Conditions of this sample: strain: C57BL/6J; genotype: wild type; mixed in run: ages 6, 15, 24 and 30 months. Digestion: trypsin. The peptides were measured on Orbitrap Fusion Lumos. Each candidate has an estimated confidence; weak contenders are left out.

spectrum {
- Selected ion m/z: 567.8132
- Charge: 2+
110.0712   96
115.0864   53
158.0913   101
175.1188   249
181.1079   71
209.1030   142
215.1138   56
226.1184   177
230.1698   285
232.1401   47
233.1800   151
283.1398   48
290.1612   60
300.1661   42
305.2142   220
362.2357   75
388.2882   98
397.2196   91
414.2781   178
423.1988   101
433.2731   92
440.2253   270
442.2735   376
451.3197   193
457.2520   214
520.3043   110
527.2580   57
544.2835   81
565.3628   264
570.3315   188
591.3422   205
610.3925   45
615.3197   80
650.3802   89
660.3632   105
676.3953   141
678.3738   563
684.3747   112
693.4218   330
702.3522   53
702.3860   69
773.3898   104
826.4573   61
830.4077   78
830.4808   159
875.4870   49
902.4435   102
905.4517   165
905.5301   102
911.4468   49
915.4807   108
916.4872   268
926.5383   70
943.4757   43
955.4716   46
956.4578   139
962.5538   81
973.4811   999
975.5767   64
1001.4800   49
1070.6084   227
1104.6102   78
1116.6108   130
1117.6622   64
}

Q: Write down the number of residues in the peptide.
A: A total of 9 residues.

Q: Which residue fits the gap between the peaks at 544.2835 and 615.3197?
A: The interval measures 71.0362 and matches alanine (A), residue mass 71.0371.

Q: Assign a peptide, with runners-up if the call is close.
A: [TMTpro]-GASASPQGR
Confidence: very strong

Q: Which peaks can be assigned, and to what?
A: 158.0913 = y1-NH3; 175.1188 = y1; 215.1138 = y2-NH3; 232.1401 = y2; 283.1398 = internal-PQG; 305.2142 = cleaved tag; 362.2357 = b1; 433.2731 = b2; 440.2253 = y4-NH3; 457.2520 = y4; 520.3043 = b3; 527.2580 = y5-NH3; 544.2835 = y5; 591.3422 = b4; 615.3197 = y6; 650.3802 = a5; 660.3632 = b5-H2O; 678.3738 = b5; 702.3522 = y7; 773.3898 = y8; 943.4757 = b8-NH3

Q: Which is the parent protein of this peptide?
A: Serine/arginine repetitive matrix protein 1 (Srrm1, Q52KI8), residues 721 to 729.